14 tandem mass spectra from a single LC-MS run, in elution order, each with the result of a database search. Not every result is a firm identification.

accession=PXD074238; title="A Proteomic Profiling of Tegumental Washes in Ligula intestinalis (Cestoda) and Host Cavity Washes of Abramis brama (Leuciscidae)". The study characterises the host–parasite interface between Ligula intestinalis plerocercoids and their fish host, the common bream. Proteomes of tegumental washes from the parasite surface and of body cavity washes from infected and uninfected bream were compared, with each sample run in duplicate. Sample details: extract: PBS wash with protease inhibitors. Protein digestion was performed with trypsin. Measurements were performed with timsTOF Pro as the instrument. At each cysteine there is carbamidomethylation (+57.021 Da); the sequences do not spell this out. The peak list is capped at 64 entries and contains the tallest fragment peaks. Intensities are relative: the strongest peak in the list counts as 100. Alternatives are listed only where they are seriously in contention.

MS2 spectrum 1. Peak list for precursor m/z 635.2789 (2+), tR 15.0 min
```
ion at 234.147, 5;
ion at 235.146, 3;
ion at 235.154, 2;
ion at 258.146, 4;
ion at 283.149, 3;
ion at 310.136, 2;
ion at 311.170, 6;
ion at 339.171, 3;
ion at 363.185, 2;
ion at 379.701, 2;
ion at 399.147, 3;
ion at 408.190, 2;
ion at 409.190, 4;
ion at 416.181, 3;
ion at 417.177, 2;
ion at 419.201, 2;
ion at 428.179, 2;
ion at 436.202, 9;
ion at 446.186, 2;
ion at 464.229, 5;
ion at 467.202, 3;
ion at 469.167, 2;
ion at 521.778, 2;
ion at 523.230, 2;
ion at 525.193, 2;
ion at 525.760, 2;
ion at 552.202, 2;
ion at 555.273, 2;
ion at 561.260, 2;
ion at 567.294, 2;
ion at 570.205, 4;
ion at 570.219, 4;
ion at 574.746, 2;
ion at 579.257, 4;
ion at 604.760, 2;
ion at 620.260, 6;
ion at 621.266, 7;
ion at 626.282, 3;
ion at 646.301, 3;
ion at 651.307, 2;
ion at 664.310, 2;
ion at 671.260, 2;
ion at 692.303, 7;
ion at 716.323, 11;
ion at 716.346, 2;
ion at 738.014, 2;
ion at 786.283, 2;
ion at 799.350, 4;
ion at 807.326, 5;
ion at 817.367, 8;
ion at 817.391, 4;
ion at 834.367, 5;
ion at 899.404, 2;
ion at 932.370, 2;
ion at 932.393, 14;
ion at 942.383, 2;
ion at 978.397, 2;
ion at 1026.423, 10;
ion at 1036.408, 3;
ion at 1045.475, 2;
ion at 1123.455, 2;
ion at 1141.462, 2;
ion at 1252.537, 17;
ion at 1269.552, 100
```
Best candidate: KN(deam)GDGFVDSDSK, moderate, 75%
Fragment ions: 1269.552 p | 1026.423 y(10) | 436.202 y(4) | 620.260 b(6) | 234.147 y(2) | 834.367 b(8) | 416.181 b(4) | 1036.408 b(10) | 399.147 b(4)-NH3 | 626.282 p-H2O^2+ | 1141.462 y(11) | 1123.455 b(11)

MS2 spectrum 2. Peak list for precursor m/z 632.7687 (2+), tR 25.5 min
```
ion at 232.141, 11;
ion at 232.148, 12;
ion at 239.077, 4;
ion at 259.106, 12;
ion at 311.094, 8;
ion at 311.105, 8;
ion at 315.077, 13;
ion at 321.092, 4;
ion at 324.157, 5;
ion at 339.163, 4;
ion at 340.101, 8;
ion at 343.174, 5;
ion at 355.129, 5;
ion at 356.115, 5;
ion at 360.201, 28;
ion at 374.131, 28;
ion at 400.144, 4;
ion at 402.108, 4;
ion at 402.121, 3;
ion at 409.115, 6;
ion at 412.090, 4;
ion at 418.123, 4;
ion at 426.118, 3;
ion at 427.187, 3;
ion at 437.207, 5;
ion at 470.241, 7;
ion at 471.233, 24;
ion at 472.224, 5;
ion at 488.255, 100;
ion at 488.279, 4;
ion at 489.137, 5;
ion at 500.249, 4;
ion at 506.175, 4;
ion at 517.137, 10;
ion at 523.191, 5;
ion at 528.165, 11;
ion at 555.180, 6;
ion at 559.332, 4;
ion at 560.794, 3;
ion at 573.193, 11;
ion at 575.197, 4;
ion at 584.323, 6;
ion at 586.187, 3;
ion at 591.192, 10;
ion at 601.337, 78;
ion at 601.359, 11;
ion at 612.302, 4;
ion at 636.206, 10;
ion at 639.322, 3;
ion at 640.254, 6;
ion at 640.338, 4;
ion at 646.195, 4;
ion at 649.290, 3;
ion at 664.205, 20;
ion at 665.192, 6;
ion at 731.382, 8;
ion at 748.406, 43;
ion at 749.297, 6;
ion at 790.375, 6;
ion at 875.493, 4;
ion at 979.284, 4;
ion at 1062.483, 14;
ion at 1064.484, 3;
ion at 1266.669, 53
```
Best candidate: DSD(-h2o)GCFIQQGR, high, 85%
Fragment ions: 488.255 y(4) | 601.337 y(5) | 748.406 y(6) | 360.201 y(3) | 471.233 y(4)-NH3 | 664.205 b(6) | 1062.483 y(9) | 315.077 int. D(-h2o)GC | 232.141 y(2) | 517.137 b(5) | 636.206 a(6) | 731.382 y(6)-NH3 | 584.323 y(5)-NH3 | 343.174 y(3)-NH3 | 489.137 a(5) | 402.108 int. SD(-h2o)GC | 646.195 b(6)-H2O

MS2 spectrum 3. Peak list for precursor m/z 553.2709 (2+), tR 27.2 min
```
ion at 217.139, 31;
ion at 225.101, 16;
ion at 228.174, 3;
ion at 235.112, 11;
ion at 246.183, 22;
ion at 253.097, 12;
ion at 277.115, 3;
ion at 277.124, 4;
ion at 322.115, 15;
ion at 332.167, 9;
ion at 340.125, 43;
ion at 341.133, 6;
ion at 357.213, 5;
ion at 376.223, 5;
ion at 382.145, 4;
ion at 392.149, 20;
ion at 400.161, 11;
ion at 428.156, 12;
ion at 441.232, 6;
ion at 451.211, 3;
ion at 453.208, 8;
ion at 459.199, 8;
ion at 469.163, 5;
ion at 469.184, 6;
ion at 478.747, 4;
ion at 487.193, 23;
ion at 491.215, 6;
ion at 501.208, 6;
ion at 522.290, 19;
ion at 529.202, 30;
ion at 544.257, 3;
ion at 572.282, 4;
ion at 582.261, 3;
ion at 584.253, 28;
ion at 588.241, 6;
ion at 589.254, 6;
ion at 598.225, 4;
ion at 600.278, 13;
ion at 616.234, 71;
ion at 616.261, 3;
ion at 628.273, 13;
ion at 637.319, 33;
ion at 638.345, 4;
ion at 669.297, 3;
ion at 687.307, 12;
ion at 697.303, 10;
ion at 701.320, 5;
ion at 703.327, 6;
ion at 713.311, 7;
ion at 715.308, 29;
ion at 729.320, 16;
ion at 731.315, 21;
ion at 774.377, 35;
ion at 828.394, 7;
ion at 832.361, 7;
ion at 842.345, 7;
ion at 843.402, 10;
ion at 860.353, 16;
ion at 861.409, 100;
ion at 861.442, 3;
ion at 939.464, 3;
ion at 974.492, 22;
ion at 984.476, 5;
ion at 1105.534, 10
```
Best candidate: unidentified

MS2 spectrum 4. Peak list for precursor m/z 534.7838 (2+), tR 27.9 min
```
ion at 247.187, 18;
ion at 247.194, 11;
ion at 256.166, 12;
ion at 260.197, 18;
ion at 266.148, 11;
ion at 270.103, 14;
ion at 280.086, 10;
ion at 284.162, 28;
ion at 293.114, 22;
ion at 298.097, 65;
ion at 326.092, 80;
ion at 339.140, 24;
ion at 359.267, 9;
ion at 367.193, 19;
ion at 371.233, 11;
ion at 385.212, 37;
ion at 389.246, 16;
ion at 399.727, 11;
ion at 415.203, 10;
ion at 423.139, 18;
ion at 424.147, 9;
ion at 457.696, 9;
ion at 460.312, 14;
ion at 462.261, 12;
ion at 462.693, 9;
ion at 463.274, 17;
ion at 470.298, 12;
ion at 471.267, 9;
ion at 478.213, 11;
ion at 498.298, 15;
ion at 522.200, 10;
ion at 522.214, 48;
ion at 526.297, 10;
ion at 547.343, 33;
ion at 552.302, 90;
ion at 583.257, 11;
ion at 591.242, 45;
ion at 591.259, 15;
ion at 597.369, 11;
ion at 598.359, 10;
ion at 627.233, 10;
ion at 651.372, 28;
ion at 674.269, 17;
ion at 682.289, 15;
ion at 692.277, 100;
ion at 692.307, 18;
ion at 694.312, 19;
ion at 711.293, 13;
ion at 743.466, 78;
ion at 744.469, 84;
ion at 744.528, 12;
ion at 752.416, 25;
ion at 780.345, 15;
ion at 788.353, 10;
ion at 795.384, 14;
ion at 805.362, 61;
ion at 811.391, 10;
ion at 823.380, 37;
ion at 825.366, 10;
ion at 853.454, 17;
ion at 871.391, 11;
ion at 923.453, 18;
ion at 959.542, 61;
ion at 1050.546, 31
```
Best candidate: (fo)-CHPVSTLVK, high, 85%
Fragment ions: 692.277 b(6)-H2O | 326.092 b(2) | 743.466 y(7) | 298.097 a(2) | 805.362 b(7)-H2O | 522.214 b(4) | 591.242 b(5)-H2O | 823.380 b(7) | 547.343 y(5) | 284.162 int. PVS | 423.139 b(3) | 460.312 y(4) | 795.384 a(7) | 266.148 int. PVS-H2O | 359.267 y(3)

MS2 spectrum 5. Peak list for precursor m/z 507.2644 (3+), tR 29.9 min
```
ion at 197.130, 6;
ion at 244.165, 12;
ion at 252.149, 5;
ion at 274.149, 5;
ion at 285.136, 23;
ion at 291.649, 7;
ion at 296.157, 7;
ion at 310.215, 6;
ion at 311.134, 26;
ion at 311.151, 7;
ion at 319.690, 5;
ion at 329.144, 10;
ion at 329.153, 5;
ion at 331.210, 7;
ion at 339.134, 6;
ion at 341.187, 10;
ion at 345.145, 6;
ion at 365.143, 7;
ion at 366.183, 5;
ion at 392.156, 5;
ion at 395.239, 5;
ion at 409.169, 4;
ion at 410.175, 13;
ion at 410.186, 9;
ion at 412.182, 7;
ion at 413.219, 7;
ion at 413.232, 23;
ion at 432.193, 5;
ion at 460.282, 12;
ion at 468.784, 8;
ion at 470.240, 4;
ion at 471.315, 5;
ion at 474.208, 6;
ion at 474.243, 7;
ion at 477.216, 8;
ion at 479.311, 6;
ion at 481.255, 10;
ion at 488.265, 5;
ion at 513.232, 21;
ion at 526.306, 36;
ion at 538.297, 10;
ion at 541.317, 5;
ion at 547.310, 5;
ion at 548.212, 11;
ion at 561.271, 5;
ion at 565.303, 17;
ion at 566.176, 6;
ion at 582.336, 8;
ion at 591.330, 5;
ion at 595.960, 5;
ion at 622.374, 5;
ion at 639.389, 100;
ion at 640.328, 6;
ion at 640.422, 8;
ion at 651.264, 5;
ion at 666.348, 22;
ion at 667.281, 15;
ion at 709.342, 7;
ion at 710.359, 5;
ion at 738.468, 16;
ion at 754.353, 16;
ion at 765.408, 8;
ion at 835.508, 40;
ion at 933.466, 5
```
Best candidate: GD(-h2o)SPASSTPVIITHR, low, 55%; or GDS(-h2o)PASSTPVIITHR, very low, 25%
Too few site-determining ions to place the modification firmly.
Fragment ions (first sequence): 639.389 y(5) | 835.508 y(7) | 526.306 y(4) | 311.134 a(4) | 738.468 y(6) | 582.336 y(11)-H2O^2+ | 468.784 y(8)^2+ | 413.219 y(3) | 339.134 b(4) | 392.156 b(5)-H2O | 591.330 y(11)^2+ | 622.374 y(5)-NH3 | 547.310 y(10)-NH3^2+

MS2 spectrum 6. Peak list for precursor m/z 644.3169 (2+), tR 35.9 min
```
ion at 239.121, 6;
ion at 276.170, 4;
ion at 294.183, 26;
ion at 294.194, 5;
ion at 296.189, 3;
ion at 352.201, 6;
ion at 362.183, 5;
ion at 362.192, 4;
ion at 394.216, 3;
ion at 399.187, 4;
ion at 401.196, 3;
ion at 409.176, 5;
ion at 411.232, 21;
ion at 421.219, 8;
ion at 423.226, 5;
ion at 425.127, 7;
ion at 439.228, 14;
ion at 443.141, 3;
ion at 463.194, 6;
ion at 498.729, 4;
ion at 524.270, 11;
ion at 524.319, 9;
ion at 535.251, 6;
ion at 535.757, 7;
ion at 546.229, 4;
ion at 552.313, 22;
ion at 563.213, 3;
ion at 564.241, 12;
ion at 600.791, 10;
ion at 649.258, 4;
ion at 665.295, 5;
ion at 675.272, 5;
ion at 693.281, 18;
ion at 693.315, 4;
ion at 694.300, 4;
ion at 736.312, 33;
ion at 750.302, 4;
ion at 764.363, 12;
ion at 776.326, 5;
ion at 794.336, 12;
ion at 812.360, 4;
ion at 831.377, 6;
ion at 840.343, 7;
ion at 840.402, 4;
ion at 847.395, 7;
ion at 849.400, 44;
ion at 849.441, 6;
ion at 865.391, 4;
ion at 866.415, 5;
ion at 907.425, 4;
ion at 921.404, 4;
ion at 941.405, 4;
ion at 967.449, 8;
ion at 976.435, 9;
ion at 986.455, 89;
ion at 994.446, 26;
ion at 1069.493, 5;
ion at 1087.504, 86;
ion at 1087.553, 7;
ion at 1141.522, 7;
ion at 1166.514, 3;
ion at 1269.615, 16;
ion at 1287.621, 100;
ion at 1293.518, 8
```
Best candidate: SLTHLD(-h2o)DTEFK, low, 45%; or SLTHLDD(-h2o)TEFK, low, 45%
Too few site-determining ions to place the modification firmly.
Fragment ions (first sequence): 1287.621 p | 986.455 y(8) | 1087.504 y(9) | 849.400 y(7) | 736.312 y(6) | 994.446 b(9) | 294.183 y(2) | 552.313 b(5) | 411.232 a(4) | 439.228 b(4) | 764.363 b(7) | 524.270 y(4) | 600.791 y(10)^2+ | 524.319 a(5) | 976.435 b(9)-H2O | 421.219 b(4)-H2O | 847.395 b(8)-H2O | 535.757 y(9)-H2O^2+ M+1 | 1141.522 b(10) | 535.251 y(9)-H2O^2+ | 463.194 int. HLD(-h2o)D | 831.377 y(7)-H2O | 423.226 y(3) | 1069.493 y(9)-H2O | 276.170 y(2)-H2O | 865.391 b(8) | 443.141 int. D(-h2o)DTE

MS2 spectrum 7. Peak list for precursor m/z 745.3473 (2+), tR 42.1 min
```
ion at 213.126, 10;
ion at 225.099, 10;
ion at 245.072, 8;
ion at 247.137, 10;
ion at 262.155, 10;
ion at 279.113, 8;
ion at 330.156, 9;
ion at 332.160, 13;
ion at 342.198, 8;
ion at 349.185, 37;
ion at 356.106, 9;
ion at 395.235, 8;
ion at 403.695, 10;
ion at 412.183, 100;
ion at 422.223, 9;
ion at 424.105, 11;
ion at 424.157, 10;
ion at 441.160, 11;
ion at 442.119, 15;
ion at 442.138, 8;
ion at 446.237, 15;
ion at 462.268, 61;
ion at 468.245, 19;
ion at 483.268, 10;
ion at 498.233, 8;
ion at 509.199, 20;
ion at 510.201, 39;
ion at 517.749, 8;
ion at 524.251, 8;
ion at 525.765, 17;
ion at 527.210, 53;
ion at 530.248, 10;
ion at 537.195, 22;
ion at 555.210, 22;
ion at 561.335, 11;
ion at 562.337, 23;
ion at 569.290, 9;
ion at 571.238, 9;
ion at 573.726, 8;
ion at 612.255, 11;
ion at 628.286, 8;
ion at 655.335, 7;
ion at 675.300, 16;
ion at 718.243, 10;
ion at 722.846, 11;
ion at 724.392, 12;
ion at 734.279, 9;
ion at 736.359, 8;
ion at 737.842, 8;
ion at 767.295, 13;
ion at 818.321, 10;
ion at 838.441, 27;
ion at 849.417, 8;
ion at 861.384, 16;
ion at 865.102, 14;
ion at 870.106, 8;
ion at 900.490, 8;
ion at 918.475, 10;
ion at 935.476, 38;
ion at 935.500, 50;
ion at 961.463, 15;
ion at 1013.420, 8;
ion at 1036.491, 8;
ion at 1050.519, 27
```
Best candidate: GGDD(-h2o)LDPNYVLSSR, very low, 30%; or GGDD(-h2o)LDPNYVISSR, very low, 30%; or GGD(-h2o)DLDPNYVLSSR, very low, 30%
Fragment ions (first sequence): 462.268 y(4) | 527.210 a(6) | 935.500 y(8) | 349.185 y(3) | 1050.519 y(9) | 838.441 y(7) | 537.195 b(6)-H2O | 555.210 b(6) | 468.245 y(8)^2+ | 525.765 y(9)^2+ | 332.160 y(3)-NH3 | 724.392 y(6) | 561.335 y(5) | 441.160 int. DD(-h2o)LD | 918.475 y(8)-NH3 | 262.155 y(2) | 736.359 p-H2O^2+

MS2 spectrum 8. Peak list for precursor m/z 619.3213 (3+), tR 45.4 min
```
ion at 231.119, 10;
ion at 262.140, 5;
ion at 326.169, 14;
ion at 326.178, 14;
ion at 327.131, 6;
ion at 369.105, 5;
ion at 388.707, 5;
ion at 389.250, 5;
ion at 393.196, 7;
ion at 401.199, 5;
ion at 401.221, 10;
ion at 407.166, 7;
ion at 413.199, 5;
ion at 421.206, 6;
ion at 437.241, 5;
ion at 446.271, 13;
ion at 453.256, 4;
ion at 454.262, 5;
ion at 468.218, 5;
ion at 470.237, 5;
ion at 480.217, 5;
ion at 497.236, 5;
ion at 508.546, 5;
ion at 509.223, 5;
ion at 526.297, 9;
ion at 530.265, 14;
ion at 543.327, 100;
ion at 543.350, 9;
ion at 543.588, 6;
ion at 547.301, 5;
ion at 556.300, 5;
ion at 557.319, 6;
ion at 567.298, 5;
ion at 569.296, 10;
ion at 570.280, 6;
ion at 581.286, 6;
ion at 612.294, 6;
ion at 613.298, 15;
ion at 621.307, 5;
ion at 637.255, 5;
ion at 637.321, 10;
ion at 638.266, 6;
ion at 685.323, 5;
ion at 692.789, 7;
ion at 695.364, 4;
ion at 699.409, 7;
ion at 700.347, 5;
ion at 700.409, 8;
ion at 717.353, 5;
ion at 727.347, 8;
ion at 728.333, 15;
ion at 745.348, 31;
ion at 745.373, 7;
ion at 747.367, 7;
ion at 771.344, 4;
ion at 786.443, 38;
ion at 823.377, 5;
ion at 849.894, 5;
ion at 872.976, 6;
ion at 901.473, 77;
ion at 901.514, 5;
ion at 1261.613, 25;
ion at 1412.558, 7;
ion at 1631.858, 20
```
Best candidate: VMLGETNPIDSK(fo)PGTIR, high, 90%
Fragment ions: 543.327 y(5) | 901.473 y(8) | 786.443 y(7) | 745.348 b(7) | 728.333 b(7)-NH3 | 613.298 b(6)-H2O | 530.265 b(5) | 326.169 int. PID | 446.271 y(4) | 231.119 b(2) | 401.221 b(4) | 569.296 int. PIDSK(fo) | 526.297 y(5)-NH3 | 727.347 b(7)-H2O | 699.409 y(6) | 556.300 y(10)^2+ | 389.250 y(3) | 413.199 int. PIDS | 547.301 y(10)-H2O^2+ | 401.199 int. LGET

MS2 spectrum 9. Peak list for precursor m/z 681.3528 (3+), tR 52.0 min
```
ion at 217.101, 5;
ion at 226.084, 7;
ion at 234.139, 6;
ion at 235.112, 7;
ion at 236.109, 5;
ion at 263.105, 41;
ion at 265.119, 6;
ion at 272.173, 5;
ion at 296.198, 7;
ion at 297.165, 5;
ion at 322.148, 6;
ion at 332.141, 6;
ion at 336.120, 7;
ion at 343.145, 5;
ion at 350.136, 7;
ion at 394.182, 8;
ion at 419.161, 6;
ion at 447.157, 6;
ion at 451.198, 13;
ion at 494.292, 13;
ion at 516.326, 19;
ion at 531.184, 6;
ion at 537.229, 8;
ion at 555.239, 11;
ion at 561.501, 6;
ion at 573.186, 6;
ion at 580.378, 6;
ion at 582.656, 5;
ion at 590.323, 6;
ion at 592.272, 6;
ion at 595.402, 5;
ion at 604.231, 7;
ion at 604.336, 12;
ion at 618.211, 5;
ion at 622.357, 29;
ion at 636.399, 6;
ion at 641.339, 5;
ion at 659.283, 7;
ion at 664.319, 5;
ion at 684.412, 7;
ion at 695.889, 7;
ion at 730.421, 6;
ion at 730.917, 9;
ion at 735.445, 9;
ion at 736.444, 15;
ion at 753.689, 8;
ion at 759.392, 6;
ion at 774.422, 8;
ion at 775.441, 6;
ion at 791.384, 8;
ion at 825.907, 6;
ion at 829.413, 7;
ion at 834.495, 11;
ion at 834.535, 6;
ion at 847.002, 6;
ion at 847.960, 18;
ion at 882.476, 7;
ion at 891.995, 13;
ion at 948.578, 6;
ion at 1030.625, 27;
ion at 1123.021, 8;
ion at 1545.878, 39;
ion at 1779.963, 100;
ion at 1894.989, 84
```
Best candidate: FDSFSNEGKT(-h2o)LVIQFTVK, moderate, 75%; or FDSFS(-h2o)NEGKTLVIQFTVK, very low, 5%
Too few site-determining ions to place the modification firmly.
Fragment ions (first sequence): 1779.963 y(16) | 1894.989 y(17) | 263.105 b(2) | 1545.878 y(14) | 622.357 y(5) | 1030.625 y(9) | 494.292 y(4) | 604.336 y(5)-H2O | 834.495 y(7) | 735.445 y(6) | 296.198 int. T(-h2o)LV | 350.136 b(3) | 235.112 a(2)

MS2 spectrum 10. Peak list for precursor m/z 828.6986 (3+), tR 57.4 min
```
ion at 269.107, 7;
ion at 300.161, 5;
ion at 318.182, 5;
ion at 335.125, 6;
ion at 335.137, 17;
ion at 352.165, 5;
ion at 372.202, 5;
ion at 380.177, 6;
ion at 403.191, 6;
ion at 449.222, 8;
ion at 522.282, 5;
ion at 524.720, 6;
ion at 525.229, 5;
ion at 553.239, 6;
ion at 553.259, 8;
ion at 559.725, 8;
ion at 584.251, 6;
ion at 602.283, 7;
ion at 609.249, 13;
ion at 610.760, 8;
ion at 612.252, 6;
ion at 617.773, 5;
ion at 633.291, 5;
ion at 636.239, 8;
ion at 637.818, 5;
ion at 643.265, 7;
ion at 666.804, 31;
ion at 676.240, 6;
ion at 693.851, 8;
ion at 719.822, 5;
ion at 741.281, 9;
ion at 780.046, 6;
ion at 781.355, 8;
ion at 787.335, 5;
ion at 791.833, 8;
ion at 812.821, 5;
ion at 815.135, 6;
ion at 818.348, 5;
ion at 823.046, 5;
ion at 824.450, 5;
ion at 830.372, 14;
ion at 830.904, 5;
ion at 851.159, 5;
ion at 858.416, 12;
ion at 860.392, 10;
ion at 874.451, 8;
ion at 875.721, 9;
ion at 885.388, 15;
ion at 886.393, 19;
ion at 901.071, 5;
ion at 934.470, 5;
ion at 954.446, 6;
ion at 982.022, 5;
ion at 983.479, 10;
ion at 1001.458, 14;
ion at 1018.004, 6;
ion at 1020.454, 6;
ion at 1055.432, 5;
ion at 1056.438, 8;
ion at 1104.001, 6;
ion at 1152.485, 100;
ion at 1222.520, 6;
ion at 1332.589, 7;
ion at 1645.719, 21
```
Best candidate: MHSIN(-nh3)GYVYGNLPDLSMCMGNK, very low, 35%
Fragment ions: 1152.485 y(10) | 666.804 b(12)^2+ | 335.137 int. YGN | 885.388 b(8) | 609.249 y(5) | 449.222 y(4) | 791.833 y(14)-NH3^2+ | 1332.589 b(12) | 269.107 b(2) | 553.239 b(10)^2+ | 318.182 y(3) | 633.291 y(11)^2+ | 1055.432 y(9)

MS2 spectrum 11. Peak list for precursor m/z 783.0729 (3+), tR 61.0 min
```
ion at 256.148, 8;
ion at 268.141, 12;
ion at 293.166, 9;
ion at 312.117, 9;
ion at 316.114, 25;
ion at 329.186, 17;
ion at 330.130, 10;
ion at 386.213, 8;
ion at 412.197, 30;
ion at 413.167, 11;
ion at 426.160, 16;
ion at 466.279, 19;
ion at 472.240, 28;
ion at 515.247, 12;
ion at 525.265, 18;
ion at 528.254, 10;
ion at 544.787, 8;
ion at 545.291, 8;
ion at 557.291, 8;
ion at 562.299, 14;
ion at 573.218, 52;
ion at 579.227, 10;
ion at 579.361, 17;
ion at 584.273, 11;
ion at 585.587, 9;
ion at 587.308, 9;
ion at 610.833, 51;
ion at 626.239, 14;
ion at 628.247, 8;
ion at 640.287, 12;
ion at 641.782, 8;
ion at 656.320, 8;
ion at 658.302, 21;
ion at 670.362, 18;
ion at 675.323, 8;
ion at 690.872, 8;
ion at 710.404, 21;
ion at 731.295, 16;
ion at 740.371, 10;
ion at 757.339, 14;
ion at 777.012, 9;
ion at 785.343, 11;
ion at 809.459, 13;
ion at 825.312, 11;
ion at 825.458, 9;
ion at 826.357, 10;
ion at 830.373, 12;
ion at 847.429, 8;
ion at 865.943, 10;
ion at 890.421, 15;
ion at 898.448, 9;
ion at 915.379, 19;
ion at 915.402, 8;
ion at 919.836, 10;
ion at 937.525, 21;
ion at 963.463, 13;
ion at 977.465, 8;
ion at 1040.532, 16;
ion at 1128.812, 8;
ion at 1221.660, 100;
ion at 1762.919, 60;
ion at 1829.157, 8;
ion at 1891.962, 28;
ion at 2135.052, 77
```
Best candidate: unknown

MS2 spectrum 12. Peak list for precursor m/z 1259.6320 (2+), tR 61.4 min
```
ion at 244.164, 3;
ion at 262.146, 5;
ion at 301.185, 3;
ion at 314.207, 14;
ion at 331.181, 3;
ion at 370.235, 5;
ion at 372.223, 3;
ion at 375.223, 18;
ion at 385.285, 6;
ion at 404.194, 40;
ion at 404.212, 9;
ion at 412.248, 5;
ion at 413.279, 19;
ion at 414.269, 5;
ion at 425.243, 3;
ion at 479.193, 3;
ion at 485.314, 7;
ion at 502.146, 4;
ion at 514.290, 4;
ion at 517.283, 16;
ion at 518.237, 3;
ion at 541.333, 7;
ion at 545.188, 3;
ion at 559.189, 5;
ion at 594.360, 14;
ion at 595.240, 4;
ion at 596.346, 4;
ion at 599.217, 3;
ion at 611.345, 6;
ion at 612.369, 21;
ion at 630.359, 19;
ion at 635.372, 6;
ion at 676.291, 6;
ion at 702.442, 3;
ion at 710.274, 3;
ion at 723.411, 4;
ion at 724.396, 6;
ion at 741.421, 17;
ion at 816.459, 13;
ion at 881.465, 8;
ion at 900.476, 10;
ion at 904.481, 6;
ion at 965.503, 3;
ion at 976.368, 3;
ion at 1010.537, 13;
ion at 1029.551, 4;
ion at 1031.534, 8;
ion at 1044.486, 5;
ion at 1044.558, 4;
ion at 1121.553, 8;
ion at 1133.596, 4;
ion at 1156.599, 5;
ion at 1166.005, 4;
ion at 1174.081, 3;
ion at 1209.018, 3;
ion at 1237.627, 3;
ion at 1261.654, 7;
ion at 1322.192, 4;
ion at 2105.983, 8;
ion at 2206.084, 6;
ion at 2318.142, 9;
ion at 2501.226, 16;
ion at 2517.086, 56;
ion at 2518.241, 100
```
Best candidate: SLLVQAEGTEKTE(me)TNSWLLCPK, very low, 35%; or SLLVQAEGTE(me)KTETNSWLLCPK, very low, 10%
Too few site-determining ions to place the modification firmly.
Fragment ions (first sequence): 404.194 y(3) | 612.369 b(6) | 630.359 y(5) | 413.279 b(4) | 741.421 b(7) | 517.283 y(4) | 314.207 b(3) | 594.360 b(6)-H2O | 816.459 y(6) | 2318.142 y(20) | 881.465 b(9)-H2O | 2105.983 y(18) | 541.333 b(5) | 724.396 b(7)-NH3 | 1156.599 b(11) | 723.411 b(7)-H2O | 244.164 y(2)

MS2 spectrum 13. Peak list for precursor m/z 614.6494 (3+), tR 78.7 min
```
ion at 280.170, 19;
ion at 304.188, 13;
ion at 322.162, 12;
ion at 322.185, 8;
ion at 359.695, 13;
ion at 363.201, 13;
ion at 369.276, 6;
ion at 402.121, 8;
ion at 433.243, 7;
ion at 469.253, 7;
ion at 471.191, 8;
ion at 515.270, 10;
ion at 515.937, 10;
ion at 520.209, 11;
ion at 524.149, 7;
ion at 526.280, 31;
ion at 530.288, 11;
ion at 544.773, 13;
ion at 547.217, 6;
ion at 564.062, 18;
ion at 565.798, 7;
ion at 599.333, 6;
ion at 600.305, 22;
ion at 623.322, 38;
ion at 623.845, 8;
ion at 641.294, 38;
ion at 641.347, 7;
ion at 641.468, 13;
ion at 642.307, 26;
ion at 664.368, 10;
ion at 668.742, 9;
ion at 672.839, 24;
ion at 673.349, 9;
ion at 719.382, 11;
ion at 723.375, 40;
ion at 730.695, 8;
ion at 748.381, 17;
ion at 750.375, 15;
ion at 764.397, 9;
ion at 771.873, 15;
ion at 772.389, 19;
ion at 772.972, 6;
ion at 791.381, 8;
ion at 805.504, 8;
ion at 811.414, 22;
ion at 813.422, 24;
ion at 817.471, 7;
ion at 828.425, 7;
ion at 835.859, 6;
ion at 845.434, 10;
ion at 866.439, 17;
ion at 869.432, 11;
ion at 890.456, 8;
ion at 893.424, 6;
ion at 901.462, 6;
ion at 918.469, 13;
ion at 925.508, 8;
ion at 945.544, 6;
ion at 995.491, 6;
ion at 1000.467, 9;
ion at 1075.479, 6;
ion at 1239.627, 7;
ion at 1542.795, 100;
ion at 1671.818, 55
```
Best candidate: no peptide assigned

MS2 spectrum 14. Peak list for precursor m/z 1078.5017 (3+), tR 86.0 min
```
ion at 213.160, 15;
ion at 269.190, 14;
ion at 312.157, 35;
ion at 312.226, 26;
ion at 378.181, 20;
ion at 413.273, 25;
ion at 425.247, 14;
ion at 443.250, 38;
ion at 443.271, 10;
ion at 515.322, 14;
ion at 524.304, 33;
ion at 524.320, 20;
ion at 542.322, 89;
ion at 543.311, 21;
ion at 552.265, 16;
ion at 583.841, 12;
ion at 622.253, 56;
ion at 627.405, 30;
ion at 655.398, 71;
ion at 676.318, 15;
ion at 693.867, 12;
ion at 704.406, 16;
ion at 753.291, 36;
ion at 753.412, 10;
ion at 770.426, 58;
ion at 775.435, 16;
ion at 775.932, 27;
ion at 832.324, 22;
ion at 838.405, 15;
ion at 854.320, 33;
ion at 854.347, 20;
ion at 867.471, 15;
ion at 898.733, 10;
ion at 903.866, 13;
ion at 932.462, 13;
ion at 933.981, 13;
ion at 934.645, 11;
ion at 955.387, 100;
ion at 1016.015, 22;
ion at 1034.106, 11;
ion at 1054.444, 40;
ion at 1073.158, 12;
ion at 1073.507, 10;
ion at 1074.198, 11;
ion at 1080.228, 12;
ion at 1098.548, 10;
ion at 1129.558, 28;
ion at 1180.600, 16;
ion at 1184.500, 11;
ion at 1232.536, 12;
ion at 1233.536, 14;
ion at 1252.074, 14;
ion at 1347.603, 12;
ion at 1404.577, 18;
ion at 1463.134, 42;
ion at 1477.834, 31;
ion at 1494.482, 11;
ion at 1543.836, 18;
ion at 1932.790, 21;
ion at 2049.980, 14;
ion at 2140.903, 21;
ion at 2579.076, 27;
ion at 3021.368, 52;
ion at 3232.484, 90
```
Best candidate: VIVTEIDPINALQAAMEGYEVTTMDEACK, carrying a sodium ion in place of a proton (+21.982 Da) at an undetermined site, high, 90%
Fragment ions: 955.387 y(8) | 542.322 b(5) | 655.398 b(6) | 770.426 b(7) | 622.253 y(5) | 3021.368 y(27) | 1054.444 y(9) | 443.250 int. IVTE | 753.291 y(6) | 524.304 b(5)-H2O | 1477.834 b(14) | 627.405 a(6) | 2579.076 y(23) | 312.226 b(3) | 413.273 b(4) | 378.181 y(3) | 854.347 y(7) | 213.160 b(2) | 867.471 b(8) | 1232.536 y(22)^2+